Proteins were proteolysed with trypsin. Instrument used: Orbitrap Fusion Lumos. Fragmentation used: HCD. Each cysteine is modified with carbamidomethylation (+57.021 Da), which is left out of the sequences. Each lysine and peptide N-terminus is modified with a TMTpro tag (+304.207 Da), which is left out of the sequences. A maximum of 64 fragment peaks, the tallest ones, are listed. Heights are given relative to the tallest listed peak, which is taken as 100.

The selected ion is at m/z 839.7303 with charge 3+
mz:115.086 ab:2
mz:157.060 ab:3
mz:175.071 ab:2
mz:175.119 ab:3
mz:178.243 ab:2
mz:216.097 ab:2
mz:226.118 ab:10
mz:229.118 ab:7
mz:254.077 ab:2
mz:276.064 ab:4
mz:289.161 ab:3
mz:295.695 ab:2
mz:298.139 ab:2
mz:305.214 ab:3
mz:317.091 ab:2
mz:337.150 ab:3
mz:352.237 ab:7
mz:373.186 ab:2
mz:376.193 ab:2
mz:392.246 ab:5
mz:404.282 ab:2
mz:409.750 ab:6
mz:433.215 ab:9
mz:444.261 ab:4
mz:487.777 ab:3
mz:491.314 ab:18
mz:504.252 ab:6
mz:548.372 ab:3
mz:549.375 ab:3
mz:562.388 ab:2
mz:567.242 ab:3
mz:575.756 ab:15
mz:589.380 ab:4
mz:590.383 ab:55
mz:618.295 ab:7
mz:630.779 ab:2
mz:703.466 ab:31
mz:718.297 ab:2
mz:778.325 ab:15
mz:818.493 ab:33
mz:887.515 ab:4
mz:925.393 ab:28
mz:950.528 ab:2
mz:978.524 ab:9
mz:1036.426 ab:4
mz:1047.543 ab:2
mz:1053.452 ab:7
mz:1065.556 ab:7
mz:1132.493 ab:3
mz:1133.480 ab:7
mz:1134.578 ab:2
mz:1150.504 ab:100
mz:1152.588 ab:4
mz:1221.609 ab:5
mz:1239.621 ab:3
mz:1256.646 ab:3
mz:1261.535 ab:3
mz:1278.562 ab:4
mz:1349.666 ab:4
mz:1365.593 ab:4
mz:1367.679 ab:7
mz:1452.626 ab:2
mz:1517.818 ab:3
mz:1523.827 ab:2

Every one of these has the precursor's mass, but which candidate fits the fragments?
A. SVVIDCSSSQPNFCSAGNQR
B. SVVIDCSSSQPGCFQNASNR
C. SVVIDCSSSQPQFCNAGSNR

Chosen: C (SVVIDCSSSQPQFCNAGSNR).

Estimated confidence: secure
Ion assignments:
175.119 → y1
289.161 → y2
376.193 → y3
433.215 → y4
504.252 → y5
618.295 → y6
778.325 → y7
925.393 → y8
1053.452 → y9
1150.504 → y10
575.756 → y10²⁺
1278.562 → y11
1365.593 → y12
1452.626 → y13
392.246 → b1
491.314 → b2
590.383 → b3
703.466 → b4
818.493 → b5
978.524 → b6
1065.556 → b7
1152.588 → b8
1239.621 → b9
1367.679 → b10
1036.426 → y9-NH3
1132.493 → y10-H2O
1133.480 → y10-NH3
567.242 → y10-NH3²⁺
1261.535 → y11-NH3
630.779 → y11-H2O²⁺
718.297 → y13-NH3²⁺
1047.543 → b7-H2O
1134.578 → b8-H2O
1221.609 → b9-H2O
1349.666 → b10-H2O
562.388 → a3
950.528 → a6
157.060 → internal-SS-H2O
175.071 → internal-SS
216.097 → internal-SQ
226.118 → internal-QP
229.118 → internal-ID
276.064 → internal-DC
373.186 → internal-PQF
305.214 → tag ion